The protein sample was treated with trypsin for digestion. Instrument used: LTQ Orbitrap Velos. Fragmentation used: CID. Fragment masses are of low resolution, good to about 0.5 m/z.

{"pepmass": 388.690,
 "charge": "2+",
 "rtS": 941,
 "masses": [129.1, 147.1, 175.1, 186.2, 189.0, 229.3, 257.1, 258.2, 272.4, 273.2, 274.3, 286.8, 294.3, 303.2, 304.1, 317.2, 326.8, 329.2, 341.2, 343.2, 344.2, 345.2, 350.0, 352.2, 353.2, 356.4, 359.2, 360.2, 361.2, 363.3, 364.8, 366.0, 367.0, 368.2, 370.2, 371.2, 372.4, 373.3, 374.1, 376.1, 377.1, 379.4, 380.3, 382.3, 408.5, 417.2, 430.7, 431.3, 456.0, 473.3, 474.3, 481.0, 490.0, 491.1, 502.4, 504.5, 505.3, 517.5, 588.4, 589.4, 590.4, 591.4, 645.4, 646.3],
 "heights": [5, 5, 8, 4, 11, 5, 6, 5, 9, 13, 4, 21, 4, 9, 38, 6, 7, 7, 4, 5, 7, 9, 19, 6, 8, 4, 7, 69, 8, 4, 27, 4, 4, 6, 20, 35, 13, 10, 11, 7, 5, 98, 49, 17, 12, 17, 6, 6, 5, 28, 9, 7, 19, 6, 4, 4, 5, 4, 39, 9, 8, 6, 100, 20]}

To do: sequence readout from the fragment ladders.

The precursor ion at m/z 388.690 carries charge 2+, so its neutral mass is 775.365 Da.

y ladder from the C-terminus, baseline water + proton = 19.018:
y1 175.1: +156.1 = R
y2 303.2: +128.1 = K/Q
y3 360.2: +57.0 = G
y4 473.3: +113.1 = L/I
y5 588.4: +115.1 = D
y6 645.4: +57.0 = G
Spacing between the final y ion and MH+: 131.0 = M

From a start of one proton (1.007), the b ions read from the N-terminal end:
b2 189.0: +188.0 = maybe G + M, or S + T; order not shown
b3 304.1: +115.1 = D
b4 417.2: +113.1 = L/I
Remaining mass between the last b ion and MH+ - H2O: 341.2 = unidentified residues

MGDLGQR is the matched peptide, and its calculated mass is 775.365 Da. These steps cannot tell L from I or K from Q.

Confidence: confident
Peak assignments:
ion	m/z
y1 +R	175.1
y2 +Q	303.2
y3 +G	360.2
y4 +L	473.3
y5 +D	588.4
y6 +G	645.4
b2 +MG	189.0
b3 +D	304.1
b4 +L	417.2
y3-NH3	343.2
p-H2O++	379.4
y3 isotope	361.2
y4 isotope	474.3
y5 isotope	589.4
y6 isotope	646.3